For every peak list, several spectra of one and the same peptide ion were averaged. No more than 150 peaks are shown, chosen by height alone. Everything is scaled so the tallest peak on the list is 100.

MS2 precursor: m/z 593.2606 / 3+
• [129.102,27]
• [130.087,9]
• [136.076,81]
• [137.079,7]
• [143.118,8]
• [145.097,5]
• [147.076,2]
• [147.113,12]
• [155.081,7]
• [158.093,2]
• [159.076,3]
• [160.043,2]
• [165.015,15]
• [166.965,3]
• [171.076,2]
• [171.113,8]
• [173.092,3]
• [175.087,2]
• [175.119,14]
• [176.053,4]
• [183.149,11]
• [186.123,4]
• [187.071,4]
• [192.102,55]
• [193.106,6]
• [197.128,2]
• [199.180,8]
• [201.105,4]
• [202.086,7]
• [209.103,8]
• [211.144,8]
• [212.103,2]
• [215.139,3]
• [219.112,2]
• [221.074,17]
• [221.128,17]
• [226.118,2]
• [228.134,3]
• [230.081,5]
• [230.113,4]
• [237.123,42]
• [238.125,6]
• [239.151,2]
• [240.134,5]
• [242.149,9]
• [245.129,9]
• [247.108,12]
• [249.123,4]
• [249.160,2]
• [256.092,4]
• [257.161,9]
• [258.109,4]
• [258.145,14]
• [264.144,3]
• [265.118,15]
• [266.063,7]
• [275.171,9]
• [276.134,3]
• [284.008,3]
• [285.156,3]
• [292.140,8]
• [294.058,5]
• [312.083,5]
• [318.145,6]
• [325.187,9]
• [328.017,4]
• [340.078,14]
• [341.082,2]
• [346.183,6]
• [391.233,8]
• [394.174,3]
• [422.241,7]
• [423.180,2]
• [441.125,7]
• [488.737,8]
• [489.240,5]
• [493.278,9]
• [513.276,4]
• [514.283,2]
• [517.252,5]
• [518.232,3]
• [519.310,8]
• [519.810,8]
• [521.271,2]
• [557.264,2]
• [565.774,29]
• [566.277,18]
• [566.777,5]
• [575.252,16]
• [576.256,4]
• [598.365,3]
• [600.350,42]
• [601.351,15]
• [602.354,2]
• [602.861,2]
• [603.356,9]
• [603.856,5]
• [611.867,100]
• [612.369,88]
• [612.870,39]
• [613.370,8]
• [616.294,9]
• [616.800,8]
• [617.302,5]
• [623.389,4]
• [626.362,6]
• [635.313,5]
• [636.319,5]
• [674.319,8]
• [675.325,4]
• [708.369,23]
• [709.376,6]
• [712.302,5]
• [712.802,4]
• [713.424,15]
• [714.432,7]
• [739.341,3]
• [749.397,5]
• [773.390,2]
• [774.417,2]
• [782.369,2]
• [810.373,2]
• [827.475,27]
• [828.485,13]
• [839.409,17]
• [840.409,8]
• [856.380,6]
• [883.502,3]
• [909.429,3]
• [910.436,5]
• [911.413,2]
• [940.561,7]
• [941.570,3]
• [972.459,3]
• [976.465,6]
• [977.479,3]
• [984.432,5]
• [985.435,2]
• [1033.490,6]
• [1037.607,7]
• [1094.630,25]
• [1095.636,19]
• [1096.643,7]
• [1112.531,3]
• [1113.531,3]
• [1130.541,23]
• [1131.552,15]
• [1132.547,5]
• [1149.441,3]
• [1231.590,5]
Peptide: YTFC(+31.99)TPGHMGGTAFQK [confident, 99%]
Explained intensity: 34%
Protein match: Inducible lysine decarboxylase (cadA, P0A9H3)
Residues the ladder does not order: Y1-T2, F3-C4, G10-T12
What each peak is: 129.102 is y1-H2O | 130.087 is y1-NH3 | 136.076 is immonium Y | 137.079 is immonium Y isotope | 147.113 is y1 | 212.103 is int. GTA-H2O | 230.113 is int. GTA | 237.123 is a2 | 238.125 is a2 isotope | 247.108 is b2-H2O | 257.161 is y2-H2O | 258.145 is y2-NH3 | 265.118 is b2 | 275.171 is y2 | 292.140 is int. PGH | 394.174 is b3-H2O | 422.241 is y3 | 423.180 is int. PGHM | 488.737 is y9(2+) | 489.240 is y9(2+) isotope | 493.278 is y4 | 517.252 is y10(2+) | 557.264 is y11-NH3(2+) | 565.774 is y11(2+) | 566.277 is y11(2+) isotope | 566.777 is y11(2+) 2nd isotope | 616.294 is y12(2+) | 616.800 is y12(2+) isotope | 617.302 is y12(2+) 2nd isotope | 708.369 is y7 | 709.376 is y7 isotope | 839.409 is y8 | 840.409 is y8 isotope | 976.465 is y9 | 977.479 is y9 isotope | 1033.490 is y10 | 1112.531 is y11-H2O | 1113.531 is y11-H2O isotope | 1130.541 is y11 | 1131.552 is y11 isotope | 1132.547 is y11 2nd isotope | 1231.590 is y12

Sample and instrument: The sample comes from Escherichia coli. Spectra were acquired by HCD fragmentation.